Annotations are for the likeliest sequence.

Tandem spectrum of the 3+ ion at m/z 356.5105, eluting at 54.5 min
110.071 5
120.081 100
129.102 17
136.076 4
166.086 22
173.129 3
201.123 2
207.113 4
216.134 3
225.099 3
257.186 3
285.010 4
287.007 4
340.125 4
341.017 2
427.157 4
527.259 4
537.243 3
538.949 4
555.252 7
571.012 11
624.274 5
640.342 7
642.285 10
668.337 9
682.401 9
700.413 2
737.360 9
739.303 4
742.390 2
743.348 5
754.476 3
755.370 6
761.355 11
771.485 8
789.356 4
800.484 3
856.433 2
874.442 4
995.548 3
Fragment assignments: y1 +F = 166.086; y4 +HSF = 537.243; y6 +SD = 739.303; b2 +LS = 201.123; b6 = 668.337; b7 +S = 755.370; b7-H2O = 737.360; a2 = 173.129; a6 = 640.342; int(SK) = 216.134; int(HS) = 225.099; int(SDH) = 340.125; int(SDHS) = 427.157; immonium H = 110.071; immonium F = 120.081
Candidate: LSKSDHSFF
Conf.: almost certain, 99%
Not ruled out: none found
Elemental formula: C49H70N12O15 | Calculated monoisotopic mass: 1066.5084 Da | Precursor mass error: +1.2 ppm | Matched intensity: 57% | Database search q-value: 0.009

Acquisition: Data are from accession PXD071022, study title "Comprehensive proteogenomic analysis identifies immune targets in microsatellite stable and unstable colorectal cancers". The specimen is from Homo sapiens. Recorded for this sample: material: primary tumor tissue (colon); clinical group: colorectal adenocarcinoma; extract: HLA class I peptides (W6/32 immunoprecipitation). Protease: none. The mass spectrometer was Orbitrap Ascend.